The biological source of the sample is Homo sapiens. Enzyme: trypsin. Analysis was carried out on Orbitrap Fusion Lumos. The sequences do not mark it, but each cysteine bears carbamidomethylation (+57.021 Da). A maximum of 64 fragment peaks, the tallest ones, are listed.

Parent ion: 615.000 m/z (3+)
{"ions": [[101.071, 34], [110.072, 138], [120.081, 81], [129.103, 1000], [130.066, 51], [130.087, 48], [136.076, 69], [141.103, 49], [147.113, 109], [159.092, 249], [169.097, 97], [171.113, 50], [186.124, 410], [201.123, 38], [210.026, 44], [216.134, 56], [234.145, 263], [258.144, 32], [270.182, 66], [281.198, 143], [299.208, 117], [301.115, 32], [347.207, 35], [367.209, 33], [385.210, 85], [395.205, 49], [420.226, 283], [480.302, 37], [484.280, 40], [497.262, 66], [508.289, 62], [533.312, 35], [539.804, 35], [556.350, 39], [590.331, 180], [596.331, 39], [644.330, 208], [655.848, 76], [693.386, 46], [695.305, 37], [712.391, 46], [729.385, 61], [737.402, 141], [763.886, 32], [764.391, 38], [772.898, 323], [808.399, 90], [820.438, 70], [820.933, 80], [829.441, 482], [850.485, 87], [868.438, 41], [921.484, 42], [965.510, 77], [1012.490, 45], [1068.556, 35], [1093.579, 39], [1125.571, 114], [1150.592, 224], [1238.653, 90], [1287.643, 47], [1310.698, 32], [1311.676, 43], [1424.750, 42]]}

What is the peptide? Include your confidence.
  GKLSGLHGQDLFGIWSK 0.99

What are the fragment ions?
| m/z | ion |
|---|---|
| 147.113 | y1+ |
| 234.145 | y2+ |
| 420.226 | y3+ |
| 533.312 | y4+ |
| 590.331 | y5+ |
| 737.402 | y6+ |
| 850.485 | y7+ |
| 965.510 | y8+ |
| 1093.579 | y9+ |
| 1150.592 | y10+ |
| 1287.643 | y11+ |
| 644.330 | y11++ |
| 729.385 | y13++ |
| 772.898 | y14++ |
| 829.441 | y15++ |
| 186.124 | b2+ |
| 299.208 | b3+ |
| 556.350 | b6+ |
| 347.207 | b7++ |
| 497.262 | b10++ |
| 1310.698 | b13+ |
| 655.848 | b13++ |
| 712.391 | b14++ |
| 129.103 | y1-H2O+ |
| 130.087 | y1-NH3+ |
| 216.134 | y2-H2O+ |
| 764.391 | y14-NH3++ |
| 820.438 | y15-H2O++ |
| 820.933 | y15-NH3++ |
| 169.097 | b2-NH3+ |
| 281.198 | b3-H2O+ |
| 141.103 | b3-H2O++ |
| 171.113 | internal GL |
| 201.123 | internal LS |
| 258.144 | internal LSG |
| 301.115 | internal GQD |
| 395.205 | internal SGLH |
| 101.071 | imm. Q |
| 110.072 | imm. H |
| 120.081 | imm. F |
| 159.092 | imm. W |

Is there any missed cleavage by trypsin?
1, on the C-terminal side of K2.